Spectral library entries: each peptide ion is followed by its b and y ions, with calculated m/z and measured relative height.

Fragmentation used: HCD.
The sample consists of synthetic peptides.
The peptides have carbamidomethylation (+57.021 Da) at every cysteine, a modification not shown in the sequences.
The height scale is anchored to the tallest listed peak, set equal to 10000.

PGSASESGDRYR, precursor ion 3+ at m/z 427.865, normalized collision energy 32
BEGIN PEAKS
155.0815 [612] <b2>
175.1190 [458] <y1>
242.1135 [220] <b3>
247.6453 [793] <y3++>
313.1506 [82] <b4>
333.6695 [59] <y5++>
338.1823 [186] <y2>
377.1855 [1066] <y6++>
441.7068 [123] <y7++>
485.2229 [842] <y8++>
494.2834 [487] <y3>
520.7414 [984] <y9++>
564.2574 [2561] <y10++>
592.7682 [10000] <y11++>
666.3318 [52] <y5>
753.3638 [86] <y6>
END PEAKS

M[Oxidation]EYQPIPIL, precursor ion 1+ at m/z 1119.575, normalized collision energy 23
BEGIN PEAKS
277.0853 [337] <b2>
342.2387 [1337] <y3>
440.1486 [610] <b3>
552.3755 [3403] <y5>
568.2072 [4131] <b4>
665.2599 [529] <b5>
680.4341 [568] <y6>
778.3440 [10000] <b6>
843.4974 [370] <y7>
875.3968 [220] <b7>
988.4808 [1799] <b8>
END PEAKS

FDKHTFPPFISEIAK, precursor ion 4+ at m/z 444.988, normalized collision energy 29
BEGIN PEAKS
147.1128 [3113] <y1>
218.1499 [3279] <y2>
274.1579 [328] <y5++>
330.7000 [196] <y6++>
331.2340 [2864] <y3>
388.6899 [906] <b6++>
437.2163 [4529] <b7++>
460.2766 [1704] <y4>
485.7427 [4094] <b8++>
547.3086 [10000] <y5>
559.2769 [3718] <b9++>
660.3926 [2413] <y6>
776.3726 [800] <b6>
873.4254 [616] <b7>
END PEAKS